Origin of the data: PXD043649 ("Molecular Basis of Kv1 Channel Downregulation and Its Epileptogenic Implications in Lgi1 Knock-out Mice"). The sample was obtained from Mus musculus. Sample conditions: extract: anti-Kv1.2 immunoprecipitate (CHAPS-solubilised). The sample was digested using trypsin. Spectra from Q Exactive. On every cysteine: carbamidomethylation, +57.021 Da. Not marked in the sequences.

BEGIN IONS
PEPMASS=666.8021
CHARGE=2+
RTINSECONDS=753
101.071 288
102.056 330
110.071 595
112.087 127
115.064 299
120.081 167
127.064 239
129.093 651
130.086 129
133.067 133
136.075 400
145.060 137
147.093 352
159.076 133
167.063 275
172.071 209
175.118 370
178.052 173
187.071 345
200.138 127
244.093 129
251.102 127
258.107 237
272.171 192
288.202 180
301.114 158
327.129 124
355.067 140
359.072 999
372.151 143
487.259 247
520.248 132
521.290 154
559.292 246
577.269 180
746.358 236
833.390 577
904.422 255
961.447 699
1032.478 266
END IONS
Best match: GGGEAGASCVQSPR (confidence 99%)
Mods: only the fixed ones | Calculated mass: 1331.5888 Da | Bonds covered: 9 of 13 | Protein: Potassium voltage-gated channel subfamily A member 5 (Kcna5, Q61762) | Location: 18-31 | Taxon: Mus musculus | Order not fixed by the main ion series: C9-V10, Q11-S12
Identified fragments:
| m/z | ion |
|---|---|
| 101.071 | immonium Q |
| 102.056 | immonium E |
| 112.087 | immonium R-NH3 |
| 172.071 | b3 |
| 175.118 | y1 |
| 244.093 | GGE internal |
| 258.107 | GEA internal |
| 272.171 | y2 |
| 301.114 | b4 |
| 372.151 | b5 |
| 487.259 | y4 |
| 746.358 | y6 |
| 833.390 | y7 |
| 904.422 | y8 |
| 961.447 | y9 |
| 1032.478 | y10 |